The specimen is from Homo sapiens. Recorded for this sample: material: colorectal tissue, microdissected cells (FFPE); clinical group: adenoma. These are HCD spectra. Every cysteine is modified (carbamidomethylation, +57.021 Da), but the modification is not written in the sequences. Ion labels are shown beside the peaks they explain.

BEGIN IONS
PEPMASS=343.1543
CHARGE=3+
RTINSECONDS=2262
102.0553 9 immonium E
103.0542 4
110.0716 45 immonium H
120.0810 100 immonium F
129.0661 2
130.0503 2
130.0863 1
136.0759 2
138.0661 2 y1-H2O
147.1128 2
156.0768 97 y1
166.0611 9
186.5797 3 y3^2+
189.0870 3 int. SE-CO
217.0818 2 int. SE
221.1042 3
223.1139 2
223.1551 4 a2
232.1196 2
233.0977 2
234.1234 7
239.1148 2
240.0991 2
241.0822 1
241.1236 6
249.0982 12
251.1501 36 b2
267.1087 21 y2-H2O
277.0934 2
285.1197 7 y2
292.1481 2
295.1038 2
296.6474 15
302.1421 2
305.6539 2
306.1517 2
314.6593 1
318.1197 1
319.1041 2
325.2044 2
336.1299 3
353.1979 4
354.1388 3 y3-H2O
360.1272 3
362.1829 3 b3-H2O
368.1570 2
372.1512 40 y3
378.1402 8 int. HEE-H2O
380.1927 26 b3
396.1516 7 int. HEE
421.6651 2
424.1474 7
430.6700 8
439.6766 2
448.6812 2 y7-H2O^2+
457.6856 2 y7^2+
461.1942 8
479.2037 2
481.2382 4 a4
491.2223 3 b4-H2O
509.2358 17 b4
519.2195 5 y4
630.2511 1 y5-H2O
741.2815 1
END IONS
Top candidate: IHEEFSEH - confident, 99%
PTMs: none; Chemical formula: C45H62N12O16; Theoretical neutral mass: 1026.4407 Da; Explained intensity: 77%; Organism: Homo sapiens; Precursor neutral mass: 1026.441 Da; Order not shown by the fragments: none